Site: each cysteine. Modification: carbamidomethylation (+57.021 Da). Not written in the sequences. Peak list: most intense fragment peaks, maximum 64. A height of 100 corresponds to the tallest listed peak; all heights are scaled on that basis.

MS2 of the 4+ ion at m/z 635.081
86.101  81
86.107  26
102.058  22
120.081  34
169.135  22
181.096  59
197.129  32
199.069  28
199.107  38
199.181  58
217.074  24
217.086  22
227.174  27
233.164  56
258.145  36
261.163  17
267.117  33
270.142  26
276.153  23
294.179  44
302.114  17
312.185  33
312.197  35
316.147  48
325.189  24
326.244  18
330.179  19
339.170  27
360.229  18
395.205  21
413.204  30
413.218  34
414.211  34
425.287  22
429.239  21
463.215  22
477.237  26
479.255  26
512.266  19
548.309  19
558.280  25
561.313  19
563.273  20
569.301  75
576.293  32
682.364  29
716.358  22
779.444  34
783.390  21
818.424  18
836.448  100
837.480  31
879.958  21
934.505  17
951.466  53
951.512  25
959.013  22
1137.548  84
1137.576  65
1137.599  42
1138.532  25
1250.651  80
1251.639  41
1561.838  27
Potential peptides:
1. LFSEVIESAPTILWN(deam)GPLGVHEK, probability 50%
2. LFSEVIESAPTIIWN(deam)GPLGVHEK, probability 50%
I/L variants: identical fragment masses.
Observed mass: 2536.295 Da
Assigned peaks (first sequence):
F immonium: 120.08
a2: 233.16
y2-H2O: 258.15
b2: 261.16
int APT: 270.14
y2: 276.15
int SEV: 316.15
int GPLG: 325.19
b3-H2O: 330.18
y3-H2O: 395.21
y3: 413.22
int FSEV: 463.22
b4: 477.24
a5: 548.31
y5: 569.30
b5: 576.29
y12 2+: 682.36
y7: 779.44
b7: 818.42
y8: 836.45
y10: 1137.58
y11: 1250.65
y14: 1561.84

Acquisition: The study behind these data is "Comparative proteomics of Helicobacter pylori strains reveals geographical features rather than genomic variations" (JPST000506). Experimental condition: organism: Helicobacter pylori. The proteins had been digested by trypsin.